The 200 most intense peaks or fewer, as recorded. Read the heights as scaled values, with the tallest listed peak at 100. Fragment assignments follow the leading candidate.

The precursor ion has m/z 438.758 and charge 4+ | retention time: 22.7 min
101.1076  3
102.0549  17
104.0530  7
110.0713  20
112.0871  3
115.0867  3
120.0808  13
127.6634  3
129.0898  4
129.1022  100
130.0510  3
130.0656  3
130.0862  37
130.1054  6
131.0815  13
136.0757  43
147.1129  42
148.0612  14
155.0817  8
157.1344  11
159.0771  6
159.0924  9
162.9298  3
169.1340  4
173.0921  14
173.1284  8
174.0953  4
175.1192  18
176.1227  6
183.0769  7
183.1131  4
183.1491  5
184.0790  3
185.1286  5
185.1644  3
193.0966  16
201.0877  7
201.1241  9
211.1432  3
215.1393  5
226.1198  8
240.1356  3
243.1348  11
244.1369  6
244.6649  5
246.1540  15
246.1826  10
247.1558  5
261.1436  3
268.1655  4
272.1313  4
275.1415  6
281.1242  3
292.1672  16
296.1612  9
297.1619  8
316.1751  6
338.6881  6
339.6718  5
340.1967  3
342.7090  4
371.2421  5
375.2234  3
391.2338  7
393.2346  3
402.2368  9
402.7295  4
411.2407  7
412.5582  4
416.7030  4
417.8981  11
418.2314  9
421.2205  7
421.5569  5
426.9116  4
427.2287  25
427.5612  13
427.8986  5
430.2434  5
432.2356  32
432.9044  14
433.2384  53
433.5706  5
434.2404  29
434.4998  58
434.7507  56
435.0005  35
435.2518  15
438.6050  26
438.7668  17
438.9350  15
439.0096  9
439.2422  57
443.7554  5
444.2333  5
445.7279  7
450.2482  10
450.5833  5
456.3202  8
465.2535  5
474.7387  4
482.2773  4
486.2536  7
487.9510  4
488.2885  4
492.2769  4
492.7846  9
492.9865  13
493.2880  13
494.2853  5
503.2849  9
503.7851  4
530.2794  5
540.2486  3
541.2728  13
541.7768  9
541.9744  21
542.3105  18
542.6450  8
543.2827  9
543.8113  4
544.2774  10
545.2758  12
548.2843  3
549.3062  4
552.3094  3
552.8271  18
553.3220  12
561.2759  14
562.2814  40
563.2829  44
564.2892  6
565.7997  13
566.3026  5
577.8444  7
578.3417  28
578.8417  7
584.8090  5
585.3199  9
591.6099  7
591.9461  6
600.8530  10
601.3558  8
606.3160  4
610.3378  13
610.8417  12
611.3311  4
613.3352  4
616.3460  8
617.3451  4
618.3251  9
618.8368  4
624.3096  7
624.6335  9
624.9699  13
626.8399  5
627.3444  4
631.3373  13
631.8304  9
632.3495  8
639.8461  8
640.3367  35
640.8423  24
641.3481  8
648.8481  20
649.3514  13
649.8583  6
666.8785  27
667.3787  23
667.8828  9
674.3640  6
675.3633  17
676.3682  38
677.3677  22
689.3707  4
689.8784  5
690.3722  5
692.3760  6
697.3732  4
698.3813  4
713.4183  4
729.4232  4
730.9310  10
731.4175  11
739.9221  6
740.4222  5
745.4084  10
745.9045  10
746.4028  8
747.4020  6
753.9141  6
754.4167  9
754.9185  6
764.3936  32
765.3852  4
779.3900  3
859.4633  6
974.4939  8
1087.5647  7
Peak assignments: 101.1076 a1; 102.0549 immonium E; 112.0871 immonium R-NH3; 129.1022 y1-H2O; 130.0862 y1-NH3; 136.0757 immonium Y; 147.1129 y1; 246.1826 y2; 275.1415 b2-NH3; 292.1672 b2; 316.1751 b5-NH3++; 421.2205 internal RYT; 432.9044 b10+++; 434.4998 precursor-NH3++++; 434.7507 precursor-NH3++++ isotope; 435.0005 precursor-NH3++++ 2nd isotope; 435.2518 precursor-NH3++++ 3rd isotope; 456.3202 y4; 465.2535 b11+++; 494.2853 y8-H2O++; 503.2849 y8++; 503.7851 y8++ isotope; 541.9744 y13+++; 542.3105 y13+++ isotope; 542.6450 y13+++ 2nd isotope; 543.8113 y9-H2O++; 548.2843 internal VERY; 552.8271 y9++; 610.3378 y10++; 610.8417 y10++ isotope; 631.3373 b5-NH3; 639.8461 b10-H2O++; 640.3367 b10-NH3++; 640.8423 b10-NH3++ isotope; 641.3481 b10-NH3++ 2nd isotope; 648.8481 b10++; 649.3514 b10++ isotope; 649.8583 b10++ 2nd isotope; 666.8785 y11++; 667.3787 y11++ isotope; 667.8828 y11++ 2nd isotope; 697.3732 b11++; 729.4232 b6-H2O; 730.9310 y12++; 745.4084 b12-NH3++; 745.9045 b12-NH3++ isotope; 746.4028 b12-NH3++ 2nd isotope; 753.9141 b12++; 754.4167 b12++ isotope; 754.9185 b12++ 2nd isotope; 859.4633 b7-NH3
Proposed peptides:
1) KYKLDVERYTPLVK (prob. 99%)
Formula: C82H134N20O22
Matched intensity: 38%
Cleavages seen: 10 of 13
Species: Akkermansia muciniphila
Observed mass: 1751.003 Da
Residues whose order the peaks leave open: E7-T10

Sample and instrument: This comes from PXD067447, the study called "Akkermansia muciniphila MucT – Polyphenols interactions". Derived from Akkermansia muciniphila ATCC BAA-835. The study examines how the gut bacterium Akkermansia muciniphila MucT adapts at the proteome level to dietary proanthocyanidins, with attention to iron acquisition and xenosiderophore uptake. Cultures were grown in basal medium with cranberry PACs, grape skin PACs, urolithin A or a vehicle control, in triplicate, and harvested after 12 and 21 hours. Proteins were proteolysed with trypsin. The instrument in this experiment was Orbitrap Exploris 480; ions were fragmented by HCD.